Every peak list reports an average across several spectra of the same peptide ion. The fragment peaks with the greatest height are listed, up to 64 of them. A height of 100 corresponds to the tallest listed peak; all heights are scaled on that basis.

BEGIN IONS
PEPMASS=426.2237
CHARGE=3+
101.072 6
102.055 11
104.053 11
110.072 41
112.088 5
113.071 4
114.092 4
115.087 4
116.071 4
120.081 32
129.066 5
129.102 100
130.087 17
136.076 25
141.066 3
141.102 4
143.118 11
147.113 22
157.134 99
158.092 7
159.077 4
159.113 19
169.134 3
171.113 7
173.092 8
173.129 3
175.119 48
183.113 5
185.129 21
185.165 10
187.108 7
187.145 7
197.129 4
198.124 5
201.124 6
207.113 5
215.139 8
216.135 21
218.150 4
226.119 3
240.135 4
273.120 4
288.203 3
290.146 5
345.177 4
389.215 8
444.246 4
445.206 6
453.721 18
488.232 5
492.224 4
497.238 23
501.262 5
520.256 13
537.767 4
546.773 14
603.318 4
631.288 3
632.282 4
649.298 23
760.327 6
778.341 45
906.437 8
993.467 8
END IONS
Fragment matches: 175.119 [y1 +R], 290.146 [y2 +D], 389.215 [y3 +V], 520.256 [y4 +M], 649.298 [y5 +E], 778.341 [y6 +E], 906.437 [y7 +K], 453.721 [y7^2], 993.467 [y8 +S], 497.238 [y8^2], 546.773 [y9^2 +V], 603.318 [y10^2 +I], 185.129 [b2 +AI], 158.092 [y1-NH3], 273.120 [y2-NH3], 631.288 [y5-H2O], 760.327 [y6-H2O], 445.206 [y7-NH3^2], 488.232 [y8-H2O^2], 537.767 [y9-H2O^2], 157.134 [a2], 159.113 [int VS-CO], 187.108 [int VS], 198.124 [int SK-H2O], 216.135 [int SK], 345.177 [int SKE], 444.246 [int VSKE], 102.055 [immonium E], 104.053 [immonium M], 112.088 [immonium R-NH3]
Peptide call: AIVSKEEMVDR (99%)
Molecular formula: C53H93N15O19S | Bonds covered: 10 of 10 | Source protein: 2-methylisocitrate lyase (prpB, P77541) | Species: Escherichia coli | Residues the ladder does not order: none

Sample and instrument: Taxon: Escherichia coli. Fragmentation used: HCD.